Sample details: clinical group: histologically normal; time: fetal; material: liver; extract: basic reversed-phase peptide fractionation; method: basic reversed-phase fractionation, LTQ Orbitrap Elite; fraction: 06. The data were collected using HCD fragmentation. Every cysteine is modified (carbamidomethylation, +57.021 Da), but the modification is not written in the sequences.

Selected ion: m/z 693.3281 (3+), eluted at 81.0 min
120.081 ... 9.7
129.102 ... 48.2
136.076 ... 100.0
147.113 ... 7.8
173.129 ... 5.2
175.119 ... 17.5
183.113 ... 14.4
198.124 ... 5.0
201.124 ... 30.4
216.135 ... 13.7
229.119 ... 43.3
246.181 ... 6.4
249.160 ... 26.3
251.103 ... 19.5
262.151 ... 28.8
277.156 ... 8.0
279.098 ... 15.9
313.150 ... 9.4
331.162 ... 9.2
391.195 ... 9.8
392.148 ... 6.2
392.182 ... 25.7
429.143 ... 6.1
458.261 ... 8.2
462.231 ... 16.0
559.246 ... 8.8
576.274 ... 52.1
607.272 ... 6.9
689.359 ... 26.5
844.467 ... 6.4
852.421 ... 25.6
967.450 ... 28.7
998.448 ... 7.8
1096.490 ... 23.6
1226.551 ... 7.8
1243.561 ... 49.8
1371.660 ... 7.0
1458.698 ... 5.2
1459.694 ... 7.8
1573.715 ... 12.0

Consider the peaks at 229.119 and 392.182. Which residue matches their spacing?
Delta = 163.063; match: tyrosine (Y) (residue mass 163.063).

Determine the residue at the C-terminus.
R, that is, arginine.

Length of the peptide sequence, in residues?
Residue count: 17.

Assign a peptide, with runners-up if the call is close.
IDYIDSKFEDYLNAESR, probability 99%

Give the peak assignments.
immonium F (120.081), immonium Y (136.076), y1 (175.119), SK-H2O internal (198.124), a2 (201.124), SK internal (216.135), b2 (229.119), YI-CO internal (249.160), DY-CO internal (251.103), y2 (262.151), YI internal (277.156), DY internal (279.098), DSK-H2O internal (313.150), DSK internal (331.162), y3 (391.195), FED internal (392.148), b3 (392.182), y4 (462.231), y5-NH3 (559.246), y5 (576.274), y6 (689.359), y7 (852.421), y8 (967.450), y9 (1096.490), b10 (1226.551), y10 (1243.561), y11 (1371.660), y12 (1458.698), y12 M+1 (1459.694), y13 (1573.715)

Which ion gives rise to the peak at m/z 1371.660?
At m/z 1371.660 the ion is y11, which denotes the last 11 residues (KFEDYLNAESR), charge 1+.